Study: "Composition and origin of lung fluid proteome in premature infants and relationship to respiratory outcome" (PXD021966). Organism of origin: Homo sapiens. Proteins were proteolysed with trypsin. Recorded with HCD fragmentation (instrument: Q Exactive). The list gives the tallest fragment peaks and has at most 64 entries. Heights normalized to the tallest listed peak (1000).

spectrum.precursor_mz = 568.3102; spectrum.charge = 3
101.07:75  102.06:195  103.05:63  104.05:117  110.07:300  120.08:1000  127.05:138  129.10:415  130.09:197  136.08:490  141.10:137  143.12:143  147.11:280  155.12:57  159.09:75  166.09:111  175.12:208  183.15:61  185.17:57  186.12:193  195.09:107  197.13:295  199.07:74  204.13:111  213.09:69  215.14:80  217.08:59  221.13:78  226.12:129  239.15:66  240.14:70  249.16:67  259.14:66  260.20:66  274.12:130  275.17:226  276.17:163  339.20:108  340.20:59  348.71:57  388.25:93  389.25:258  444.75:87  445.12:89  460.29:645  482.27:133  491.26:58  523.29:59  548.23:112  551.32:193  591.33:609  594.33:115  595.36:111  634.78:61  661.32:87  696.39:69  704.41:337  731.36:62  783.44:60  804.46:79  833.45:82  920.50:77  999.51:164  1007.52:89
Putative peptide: (+57.02)-KAPQLTSSELMAITR (uncertain, 60%); or K(+57.02)APQLTSSELMAITR (outside chance, 10%)
The peaks do not settle the modification site.
Precursor neutral mass: 1701.909 Da
Fragment assignments (first sequence): {"460.29": "y4", "591.33": "y5", "704.41": "y6", "389.25": "y3", "175.12": "y1", "102.06": "immonium E", "186.12": "b1", "999.51": "b9", "276.17": "y2", "482.27": "b4", "104.05": "immonium M", "595.36": "b5", "339.20": "internal-PQL", "1007.52": "y9", "833.45": "y7", "101.07": "immonium Q", "240.14": "b2-NH3", "239.15": "b2-H2O", "259.14": "y2-NH3", "783.44": "b7", "491.26": "b9-H2O++", "348.71": "b6++"}